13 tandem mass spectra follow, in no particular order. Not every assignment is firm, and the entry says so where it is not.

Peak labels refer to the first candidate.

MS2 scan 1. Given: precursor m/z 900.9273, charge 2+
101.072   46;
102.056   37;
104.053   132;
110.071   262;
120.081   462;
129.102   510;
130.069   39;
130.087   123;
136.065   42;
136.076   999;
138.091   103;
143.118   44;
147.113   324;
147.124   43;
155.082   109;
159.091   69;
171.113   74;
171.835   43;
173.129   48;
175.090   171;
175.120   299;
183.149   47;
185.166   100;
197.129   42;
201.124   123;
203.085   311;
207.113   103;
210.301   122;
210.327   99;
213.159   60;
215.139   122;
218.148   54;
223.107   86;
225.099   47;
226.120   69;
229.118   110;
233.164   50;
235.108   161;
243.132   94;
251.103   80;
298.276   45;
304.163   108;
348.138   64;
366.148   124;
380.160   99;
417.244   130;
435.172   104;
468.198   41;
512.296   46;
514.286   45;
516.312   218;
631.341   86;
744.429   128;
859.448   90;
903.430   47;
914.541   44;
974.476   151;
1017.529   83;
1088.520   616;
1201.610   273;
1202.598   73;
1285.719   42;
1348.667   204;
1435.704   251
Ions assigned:
ion	m/z
y1 +R	175.12
y2 +E	304.16
y3 +I	417.24
y4 +V	516.31
y5 +D	631.34
y6 +I	744.43
y7 +D	859.45
y8 +D	974.48
y9 +N	1088.52
y10 +L	1201.61
y11 +F	1348.67
y12 +S	1435.70
b2 +MA	203.09
b3 +Y	366.15
b3-18	348.14
b4-18	435.17
a2	175.09
int(VI-28)	185.17
int(DI-28)	201.12
int(AY-28)	207.11
int(VI)	213.16
int(IE-28)	215.14
int(YS-28)	223.11
int(DI)	229.12
int(AY)	235.11
int(IE)	243.13
int(YS)	251.10
E immonium	102.06
M immonium	104.05
F immonium	120.08
Y immonium	136.08
Match: MAYSFLNDDIDVIER
P(correct): 0.99
Monoisotopic mass: 1799.8400 Da; Cleavages seen: 13 of 14

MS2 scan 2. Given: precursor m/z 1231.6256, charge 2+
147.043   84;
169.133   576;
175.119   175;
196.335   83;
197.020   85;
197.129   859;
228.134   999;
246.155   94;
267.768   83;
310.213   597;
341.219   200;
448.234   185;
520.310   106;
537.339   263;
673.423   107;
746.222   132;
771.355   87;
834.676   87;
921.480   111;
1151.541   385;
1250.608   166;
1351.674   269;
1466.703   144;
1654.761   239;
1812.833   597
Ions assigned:
ion	m/z
y1 +R	175.12
y2 +A	246.16
y4 +AM	448.23
y13	1351.67
y14 +D	1466.70
y16 +GM	1654.76
y18 +SA	1812.83
b2 +LN	228.13
b3 +I	341.22
b5 +PV	537.34
b5-17	520.31
int(PV-28)	169.13
int(PV)	197.13
int(IPV)	310.21
Match: LNIPVISAGMDTVTESAMAIAMAR
P(correct): 0.99
Monoisotopic mass: 2461.2379 Da; Cleavages seen: 10 of 23

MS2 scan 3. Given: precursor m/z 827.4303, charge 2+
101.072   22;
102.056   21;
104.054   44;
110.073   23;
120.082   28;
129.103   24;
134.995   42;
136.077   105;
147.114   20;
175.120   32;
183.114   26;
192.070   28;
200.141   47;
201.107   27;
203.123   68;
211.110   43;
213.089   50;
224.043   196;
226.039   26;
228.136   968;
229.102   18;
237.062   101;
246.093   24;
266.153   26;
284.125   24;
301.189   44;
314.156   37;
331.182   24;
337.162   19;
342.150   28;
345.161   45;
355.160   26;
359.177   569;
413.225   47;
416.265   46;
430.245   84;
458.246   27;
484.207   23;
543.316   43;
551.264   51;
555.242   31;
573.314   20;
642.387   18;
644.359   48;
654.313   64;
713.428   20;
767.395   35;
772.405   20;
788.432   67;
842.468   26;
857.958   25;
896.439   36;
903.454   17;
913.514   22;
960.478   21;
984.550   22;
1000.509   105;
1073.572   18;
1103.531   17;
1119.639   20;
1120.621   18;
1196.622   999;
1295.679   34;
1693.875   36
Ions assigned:
ion	m/z
y1 +K	147.11
y3 +GP	301.19
y5 +IE	543.32
y6 +V	642.39
y7 +A	713.43
y8 +E	842.47
y10 +AA	984.55
y12 +PD	1196.62
b2 +LN	228.14
b3 +M	359.18
b4 +V	458.25
y1-18	129.10
y8-17^2+	413.23
b2-17	211.11
b3-17	342.15
a2	200.14
a3	331.18
int(PD)	213.09
int(NM)	246.09
int(PDA)	284.13
int(NMV)	345.16
int(PDAAE)	484.21
int(PDAAEA)	555.24
E immonium	102.06
M immonium	104.05
Match: LNMVPDAAEAVIEGPK
P(correct): 0.99
Monoisotopic mass: 1652.8444 Da; Cleavages seen: 10 of 15

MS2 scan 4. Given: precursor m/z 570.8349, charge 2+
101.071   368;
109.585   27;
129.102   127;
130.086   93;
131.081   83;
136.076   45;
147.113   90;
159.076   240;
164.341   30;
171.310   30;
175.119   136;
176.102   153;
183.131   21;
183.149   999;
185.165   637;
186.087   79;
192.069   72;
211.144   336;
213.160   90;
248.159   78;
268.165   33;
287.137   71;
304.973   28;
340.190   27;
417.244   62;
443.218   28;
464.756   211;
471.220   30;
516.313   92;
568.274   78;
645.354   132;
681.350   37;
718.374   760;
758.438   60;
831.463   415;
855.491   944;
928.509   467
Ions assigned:
ion	m/z
y1 +K	147.11
y2 +T	248.16
y7	718.37
y8 +L	831.46
y9 +P	928.51
y9^2+	464.76
b2 +VI	213.16
y1-18	129.10
y1-17	130.09
a2	185.17
int(PLG)	268.17
int(PLGGEN)	568.27
Match: VIPLGGENITK
P(correct): 0.99
Monoisotopic mass: 1139.6550 Da; Cleavages seen: 5 of 10

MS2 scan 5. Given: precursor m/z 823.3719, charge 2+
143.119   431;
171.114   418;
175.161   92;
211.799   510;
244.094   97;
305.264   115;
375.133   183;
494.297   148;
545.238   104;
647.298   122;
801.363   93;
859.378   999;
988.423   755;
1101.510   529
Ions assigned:
ion	m/z
y5	647.30
y7 +PD	859.38
y8 +E	988.42
y9 +I	1101.51
b2 +AV	171.11
b6	545.24
a2	143.12
int(ADG)	244.09
int(ADGM)	375.13
Match: AVADGMIEPDEDVER
P(correct): 0.90
Monoisotopic mass: 1644.7301 Da; Cleavages seen: 5 of 14

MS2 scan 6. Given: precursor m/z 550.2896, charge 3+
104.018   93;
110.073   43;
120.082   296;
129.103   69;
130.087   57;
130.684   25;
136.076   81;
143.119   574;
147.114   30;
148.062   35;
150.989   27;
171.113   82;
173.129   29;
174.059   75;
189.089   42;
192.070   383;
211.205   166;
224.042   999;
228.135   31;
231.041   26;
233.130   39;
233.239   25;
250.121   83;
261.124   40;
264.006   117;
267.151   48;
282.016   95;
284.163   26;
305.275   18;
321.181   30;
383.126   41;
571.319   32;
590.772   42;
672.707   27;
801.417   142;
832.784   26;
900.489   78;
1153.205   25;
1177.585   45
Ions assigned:
ion	m/z
y1 +K	147.11
y3 +SS	321.18
y5 +HL	571.32
y7 +TE	801.42
y8 +V	900.49
y10 +NY	1177.59
b2 +GI	171.11
y1-18	129.10
y1-17	130.09
a2	143.12
H immonium	110.07
Y immonium	136.08
Match: GITSINYVTEHLSSK
P(correct): 0.99
Monoisotopic mass: 1647.8468 Da; Cleavages seen: 7 of 14

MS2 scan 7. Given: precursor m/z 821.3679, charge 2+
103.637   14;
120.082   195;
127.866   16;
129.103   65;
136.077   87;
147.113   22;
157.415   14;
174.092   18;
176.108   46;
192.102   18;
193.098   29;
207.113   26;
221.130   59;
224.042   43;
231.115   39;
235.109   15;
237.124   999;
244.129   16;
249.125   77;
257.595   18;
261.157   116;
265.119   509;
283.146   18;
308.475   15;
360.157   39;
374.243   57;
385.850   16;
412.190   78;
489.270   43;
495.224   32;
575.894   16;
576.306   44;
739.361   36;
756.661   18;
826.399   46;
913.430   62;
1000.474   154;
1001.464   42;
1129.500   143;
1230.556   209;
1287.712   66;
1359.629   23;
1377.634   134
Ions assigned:
ion	m/z
y1 +K	147.11
y2 +N	261.16
y3 +I	374.24
y4 +D	489.27
y5 +S	576.31
y6 +Y	739.36
y7 +S	826.40
y8 +S	913.43
y9 +S	1000.47
y10 +E	1129.50
y11 +T	1230.56
y12 +F	1377.63
b2 +TY	265.12
b3 +F	412.19
y1-18	129.10
y2-17	244.13
y12-18	1359.63
b4-18	495.22
a2	237.12
int(FT-28)	221.13
int(FT-18)	231.12
int(FT)	249.13
F immonium	120.08
Y immonium	136.08
Match: TYFTESSSYSDINK
P(correct): 0.99
Monoisotopic mass: 1640.7206 Da; Cleavages seen: 12 of 13

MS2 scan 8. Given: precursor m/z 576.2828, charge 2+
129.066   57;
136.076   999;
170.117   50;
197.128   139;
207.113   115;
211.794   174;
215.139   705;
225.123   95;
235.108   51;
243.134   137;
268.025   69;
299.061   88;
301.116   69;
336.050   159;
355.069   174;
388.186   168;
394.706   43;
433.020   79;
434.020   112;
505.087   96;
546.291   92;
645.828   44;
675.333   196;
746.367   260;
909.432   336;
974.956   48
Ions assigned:
ion	m/z
y5	546.29
y6 +E	675.33
y7 +A	746.37
y8 +Y	909.43
b2 +EI	243.13
b2-18	225.12
b3-18	388.19
a2	215.14
int(YA-28)	207.11
int(YA)	235.11
int(GDQ)	301.12
Y immonium	136.08
Match: EIYAEGDQVK
P(correct): 0.90
Monoisotopic mass: 1150.5506 Da; Cleavages seen: 4 of 9

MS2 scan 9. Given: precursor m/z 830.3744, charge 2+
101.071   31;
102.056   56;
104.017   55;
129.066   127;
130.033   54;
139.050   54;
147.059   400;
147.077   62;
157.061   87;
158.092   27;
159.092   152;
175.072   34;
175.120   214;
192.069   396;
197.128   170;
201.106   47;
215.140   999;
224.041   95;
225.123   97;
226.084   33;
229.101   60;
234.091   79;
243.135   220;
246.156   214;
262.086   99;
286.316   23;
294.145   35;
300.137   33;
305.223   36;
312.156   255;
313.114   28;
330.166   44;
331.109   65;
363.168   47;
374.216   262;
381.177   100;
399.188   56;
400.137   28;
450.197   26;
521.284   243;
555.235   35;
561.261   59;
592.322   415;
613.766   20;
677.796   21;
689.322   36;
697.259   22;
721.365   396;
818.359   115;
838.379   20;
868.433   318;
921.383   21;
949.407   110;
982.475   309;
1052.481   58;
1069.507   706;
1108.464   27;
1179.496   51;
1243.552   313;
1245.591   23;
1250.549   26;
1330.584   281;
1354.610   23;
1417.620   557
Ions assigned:
ion	m/z
y1 +R	175.12
y2 +A	246.16
y3 +Q	374.22
y4 +F	521.28
y5 +A	592.32
y6 +E	721.37
y7 +F	868.43
y8 +N	982.48
y9 +S	1069.51
y10 +C[+71.0371]	1243.55
y11 +S	1330.58
y12 +S	1417.62
b2 +EI	243.14
b3 +S	330.17
y1-17	158.09
y9-17	1052.48
y10-17^2+	613.77
b2-18	225.12
b3-18	312.16
b4-18	399.19
b8-18	921.38
a1	102.06
a2	215.14
int(SS-28)	147.08
int(SS-18)	157.06
int(SS)	175.07
int(SC[+71.0371]-28)	234.09
int(SC[+71.0371])	262.09
Q immonium	101.07
Match: EISSC[+71.0371]SNFEAFQAR
P(correct): 0.90

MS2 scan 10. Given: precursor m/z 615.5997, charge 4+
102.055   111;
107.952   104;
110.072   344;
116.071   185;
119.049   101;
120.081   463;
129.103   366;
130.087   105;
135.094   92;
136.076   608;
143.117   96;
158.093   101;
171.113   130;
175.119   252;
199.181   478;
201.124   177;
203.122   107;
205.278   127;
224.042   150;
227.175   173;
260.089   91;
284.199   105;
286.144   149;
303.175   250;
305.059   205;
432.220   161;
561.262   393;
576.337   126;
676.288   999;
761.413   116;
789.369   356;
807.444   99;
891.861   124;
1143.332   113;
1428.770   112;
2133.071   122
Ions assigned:
ion	m/z
y1 +R	175.12
y2 +Q	303.18
y3 +E	432.22
y4 +E	561.26
y5 +D	676.29
y6 +I	789.37
b2 +LL	227.18
y1-17	158.09
a2	199.18
int(LG-28)	143.12
int(LG)	171.11
int(LS)	201.12
E immonium	102.06
Y immonium	136.08
Match: LLSKDVVYKDLGLLIIDEEQR
P(correct): 0.90
Monoisotopic mass: 2458.3683 Da; Cleavages seen: 7 of 20

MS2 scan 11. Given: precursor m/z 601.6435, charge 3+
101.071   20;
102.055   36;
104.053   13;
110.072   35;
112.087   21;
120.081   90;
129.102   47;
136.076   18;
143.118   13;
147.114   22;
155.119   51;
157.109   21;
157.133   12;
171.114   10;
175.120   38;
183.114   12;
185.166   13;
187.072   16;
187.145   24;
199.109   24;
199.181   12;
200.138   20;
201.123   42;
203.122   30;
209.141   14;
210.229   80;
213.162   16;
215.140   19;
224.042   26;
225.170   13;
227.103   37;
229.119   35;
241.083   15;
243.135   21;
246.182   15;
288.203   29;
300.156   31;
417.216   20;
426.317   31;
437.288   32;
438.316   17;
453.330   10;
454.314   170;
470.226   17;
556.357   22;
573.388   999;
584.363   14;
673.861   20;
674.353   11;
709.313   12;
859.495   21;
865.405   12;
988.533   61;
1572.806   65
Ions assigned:
ion	m/z
y1 +R	175.12
y2 +L	288.20
y6^2+	417.22
y11^2+	673.86
y13 +PE	1572.81
y1-18	157.11
a2	203.12
E immonium	102.06
M immonium	104.05
R-17 immonium	112.09
Match: VMPEVSLVDMREELR
P(correct): 0.90
Monoisotopic mass: 1801.9066 Da; Cleavages seen: 5 of 14

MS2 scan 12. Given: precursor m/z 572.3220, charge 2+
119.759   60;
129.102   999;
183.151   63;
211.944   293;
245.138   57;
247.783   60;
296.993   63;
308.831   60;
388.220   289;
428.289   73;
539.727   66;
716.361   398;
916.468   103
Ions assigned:
ion	m/z
y7	716.36
y9 +TV	916.47
b4	428.29
y1-18	129.10
Match: KVTVPSGEQAK
P(correct): 0.60

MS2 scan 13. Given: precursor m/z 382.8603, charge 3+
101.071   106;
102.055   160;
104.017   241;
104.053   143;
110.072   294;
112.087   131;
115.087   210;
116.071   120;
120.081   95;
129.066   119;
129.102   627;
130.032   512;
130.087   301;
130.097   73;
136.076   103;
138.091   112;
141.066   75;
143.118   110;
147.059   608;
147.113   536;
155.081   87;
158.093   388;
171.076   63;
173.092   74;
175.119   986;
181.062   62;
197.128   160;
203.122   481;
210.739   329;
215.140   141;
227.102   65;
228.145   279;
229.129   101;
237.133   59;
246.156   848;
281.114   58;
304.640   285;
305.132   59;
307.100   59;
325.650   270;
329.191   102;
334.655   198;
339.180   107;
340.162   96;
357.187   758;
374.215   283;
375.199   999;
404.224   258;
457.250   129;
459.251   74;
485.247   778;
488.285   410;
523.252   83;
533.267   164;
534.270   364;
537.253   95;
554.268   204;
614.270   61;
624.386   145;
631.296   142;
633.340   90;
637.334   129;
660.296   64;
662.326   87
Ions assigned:
ion	m/z
y1 +R	175.12
y2 +A	246.16
y3 +E	375.20
y4 +I	488.29
y5 +C[+71.0371]	662.33
b2 +RA	228.15
b3 +E	357.19
b4 +Q	485.25
y1-17	158.09
y2-17	229.13
b3-18	339.18
b3-17	340.16
a3	329.19
a4	457.25
Q immonium	101.07
E immonium	102.06
R-17 immonium	112.09
Match: RAEQC[+71.0371]IEAR
P(correct): 0.90

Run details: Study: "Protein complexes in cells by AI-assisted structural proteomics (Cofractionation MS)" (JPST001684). Species sampled: Bacillus subtilis subsp. subtilis str. 168. The study maps protein–protein interactions in Bacillus subtilis by combining in-cell crosslinking MS, co-fractionation MS and AlphaFold-Multimer structure prediction. In this co-fractionation dataset, lysates of cells crosslinked in vivo with DSSO and of untreated cells (three replicates each) were separated by size exclusion chromatography and fractions analysed by label-free LC-MS/MS to compare co-elution profiles. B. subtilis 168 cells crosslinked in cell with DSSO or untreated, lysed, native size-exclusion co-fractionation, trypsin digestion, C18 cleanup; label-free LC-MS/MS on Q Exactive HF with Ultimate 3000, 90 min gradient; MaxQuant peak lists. Proteins were cut into peptides with trypsin.